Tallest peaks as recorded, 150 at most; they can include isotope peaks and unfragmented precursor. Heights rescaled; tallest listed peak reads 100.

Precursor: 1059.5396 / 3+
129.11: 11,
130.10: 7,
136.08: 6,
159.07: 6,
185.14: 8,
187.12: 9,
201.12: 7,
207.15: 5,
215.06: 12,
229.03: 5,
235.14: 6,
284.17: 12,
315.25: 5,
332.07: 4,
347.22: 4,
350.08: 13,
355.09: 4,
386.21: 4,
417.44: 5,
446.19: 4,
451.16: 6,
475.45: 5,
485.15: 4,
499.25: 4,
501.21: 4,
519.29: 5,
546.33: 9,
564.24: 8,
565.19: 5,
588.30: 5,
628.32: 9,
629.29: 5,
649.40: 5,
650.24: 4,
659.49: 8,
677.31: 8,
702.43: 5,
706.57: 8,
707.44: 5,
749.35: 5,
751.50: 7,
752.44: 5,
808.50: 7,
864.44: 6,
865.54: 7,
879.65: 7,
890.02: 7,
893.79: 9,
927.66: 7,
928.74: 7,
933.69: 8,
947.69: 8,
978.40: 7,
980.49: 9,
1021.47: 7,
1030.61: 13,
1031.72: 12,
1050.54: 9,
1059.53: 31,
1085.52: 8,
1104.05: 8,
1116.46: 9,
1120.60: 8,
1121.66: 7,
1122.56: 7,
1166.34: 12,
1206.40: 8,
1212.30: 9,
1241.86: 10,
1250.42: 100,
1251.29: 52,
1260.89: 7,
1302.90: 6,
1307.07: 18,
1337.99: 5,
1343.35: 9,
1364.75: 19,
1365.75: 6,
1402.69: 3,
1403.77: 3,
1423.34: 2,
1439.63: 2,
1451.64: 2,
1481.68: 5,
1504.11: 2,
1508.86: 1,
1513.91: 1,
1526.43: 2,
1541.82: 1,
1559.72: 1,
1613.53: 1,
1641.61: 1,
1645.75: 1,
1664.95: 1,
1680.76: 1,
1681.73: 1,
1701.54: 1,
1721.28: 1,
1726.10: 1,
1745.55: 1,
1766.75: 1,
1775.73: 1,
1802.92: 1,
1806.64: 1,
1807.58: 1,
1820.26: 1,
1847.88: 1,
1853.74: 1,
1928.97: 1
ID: LTSFDIPATYLTGDKTDSEAAN[Deamidated]IYLQLSK [low, 50%] / LTSFDIPATYLTGDKTDSEAANIYLQLSK with an M+1 precursor [very low, 15%] / none of these [very low, 35%]
Either deamidation, or the instrument picked a heavier isotope.
Precursor neutral mass: 3175.597 Da
Identified fragments under the best match: 347.22 [y3], 588.30 [y5], 751.50 [y6], 864.44 [y7], 1050.54 [y9], 1681.73 [y15], 927.66 [y17^2], 978.40 [y18^2], 1116.46 [y20^2], 1166.34 [y21^2], 1250.42 [y23^2], 1307.07 [y24^2], 1364.75 [y25^2], 1481.68 [y27^2], 215.06 [b2], 564.24 [b5], 677.31 [b6], 129.11 [y1-H2O], 890.02 [y16-H2O^2], 1241.86 [y23-H2O^2], 284.17 [b3-H2O], 187.12 [a2], 546.33 [b5-H2O or b10-H2O^2], 136.08 [immonium Y]

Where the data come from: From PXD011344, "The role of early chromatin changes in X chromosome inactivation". The sample was sourced from Mus musculus. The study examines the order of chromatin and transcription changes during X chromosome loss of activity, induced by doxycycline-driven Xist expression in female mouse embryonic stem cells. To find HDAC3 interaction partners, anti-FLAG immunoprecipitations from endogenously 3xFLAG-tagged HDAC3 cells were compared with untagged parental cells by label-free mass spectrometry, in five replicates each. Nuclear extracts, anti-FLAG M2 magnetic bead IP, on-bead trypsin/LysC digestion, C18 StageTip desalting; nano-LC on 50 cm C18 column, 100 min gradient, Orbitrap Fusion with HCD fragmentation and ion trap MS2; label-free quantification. Experimental condition: strain: TX1072 female embryonic stem cell line or derived clone; material: embryonic stem cell nuclear extract; extract: anti-FLAG immunoprecipitation, on-bead digest. Peptides were produced with trypsin as the protease. These are HCD spectra acquired on Orbitrap Fusion. Fragment m/z values are accurate only to about 0.5.